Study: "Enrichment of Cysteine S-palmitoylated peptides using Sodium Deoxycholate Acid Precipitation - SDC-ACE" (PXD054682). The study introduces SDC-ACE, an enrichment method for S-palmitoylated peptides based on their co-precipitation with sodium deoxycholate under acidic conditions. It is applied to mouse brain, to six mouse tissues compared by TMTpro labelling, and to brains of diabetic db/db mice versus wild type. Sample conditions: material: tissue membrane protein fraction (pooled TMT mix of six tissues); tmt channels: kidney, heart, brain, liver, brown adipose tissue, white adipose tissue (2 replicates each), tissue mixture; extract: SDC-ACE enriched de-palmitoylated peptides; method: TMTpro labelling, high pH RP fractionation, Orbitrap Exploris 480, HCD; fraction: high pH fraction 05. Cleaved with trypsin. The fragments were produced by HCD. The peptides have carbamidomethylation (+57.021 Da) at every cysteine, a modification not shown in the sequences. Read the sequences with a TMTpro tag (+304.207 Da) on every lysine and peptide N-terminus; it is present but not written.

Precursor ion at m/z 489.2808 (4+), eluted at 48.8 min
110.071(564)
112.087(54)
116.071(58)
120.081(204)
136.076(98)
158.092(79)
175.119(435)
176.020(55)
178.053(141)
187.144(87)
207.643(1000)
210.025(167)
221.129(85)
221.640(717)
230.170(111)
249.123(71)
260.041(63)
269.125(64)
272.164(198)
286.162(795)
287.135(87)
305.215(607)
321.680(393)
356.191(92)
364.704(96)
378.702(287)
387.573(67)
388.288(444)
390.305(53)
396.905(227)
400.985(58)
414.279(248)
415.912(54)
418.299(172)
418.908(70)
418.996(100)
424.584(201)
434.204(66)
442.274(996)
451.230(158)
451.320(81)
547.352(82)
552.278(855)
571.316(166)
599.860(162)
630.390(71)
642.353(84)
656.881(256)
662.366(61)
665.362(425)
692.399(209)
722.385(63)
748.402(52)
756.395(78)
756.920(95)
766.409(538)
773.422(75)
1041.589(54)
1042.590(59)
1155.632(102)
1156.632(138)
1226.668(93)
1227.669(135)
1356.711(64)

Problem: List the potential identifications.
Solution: HEANKTITFER [confident, 99%]

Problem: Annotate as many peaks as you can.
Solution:
ion	m/z
b1	442.274
y4	552.278
b2++	286.162
b1++	221.640
cleaved tag	305.215
H immonium	110.071
y6	766.409
y1	175.119
y5	665.362
b3++	321.680
b4++	378.702
y8++	656.881
a1	414.279
b5+++	396.905
y9++	692.399
F immonium	120.081
b2	571.316
y7++	599.860
y3	451.230
y10++	756.920
y2-NH3	287.135
TF-CO internal	221.129
b3	642.353
NK internal	547.352
y1-NH3	158.092
b4	756.395
TF internal	249.123
y3-NH3	434.204
R-NH3 immonium	112.087
y6-H2O	748.402